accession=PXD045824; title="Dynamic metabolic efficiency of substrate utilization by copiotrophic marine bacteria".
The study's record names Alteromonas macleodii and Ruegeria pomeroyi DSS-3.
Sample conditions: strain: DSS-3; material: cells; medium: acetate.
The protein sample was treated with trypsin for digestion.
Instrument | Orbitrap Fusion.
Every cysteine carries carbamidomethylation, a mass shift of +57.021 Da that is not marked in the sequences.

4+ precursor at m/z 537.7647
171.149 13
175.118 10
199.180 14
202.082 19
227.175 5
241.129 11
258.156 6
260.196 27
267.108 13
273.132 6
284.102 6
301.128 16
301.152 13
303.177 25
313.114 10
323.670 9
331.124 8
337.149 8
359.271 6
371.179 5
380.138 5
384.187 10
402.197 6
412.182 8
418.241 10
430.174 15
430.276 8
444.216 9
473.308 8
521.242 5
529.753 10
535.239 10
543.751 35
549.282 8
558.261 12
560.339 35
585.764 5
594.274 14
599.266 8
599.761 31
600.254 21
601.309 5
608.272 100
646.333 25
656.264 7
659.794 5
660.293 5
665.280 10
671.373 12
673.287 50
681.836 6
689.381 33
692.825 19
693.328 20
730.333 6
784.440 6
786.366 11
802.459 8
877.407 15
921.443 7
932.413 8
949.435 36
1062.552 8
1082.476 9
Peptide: TREGNDLYHEMIESNVIK (99%)
Mods: none | Calculated mass: 2147.0317 Da | Measured neutral mass: 2147.030 Da | Order not fixed by the main ion series: T1-R2, E3-G4, N15-V16, I17-K18
Fragment assignments: int. SN = 202.082; b2-NH3 = 241.129; b2 = 258.156; y2 = 260.196; int. HE = 267.108; int. YH-CO = 273.132; int. YH = 301.128; int. SNV = 301.152; int. ESN-H2O = 313.114; int. ESN = 331.124; b6^2 = 337.149; int. YHE = 430.174; b4 = 444.216; y4 = 473.308; b9-NH3^2 = 535.239; b9^2 = 543.751; b5 = 558.261; y5 = 560.339; b10-H2O^2 = 599.266; b10-NH3^2 = 599.761; b10^2 = 608.272; b6-NH3 = 656.264; b11-NH3^2 = 665.280; y6-H2O = 671.373; b6 = 673.287; y11^2 = 681.836; y6 = 689.381; b12^2 = 730.333; b7 = 786.366; y7 = 802.459; a8 = 921.443; b8-NH3 = 932.413; b8 = 949.435; y9 = 1062.552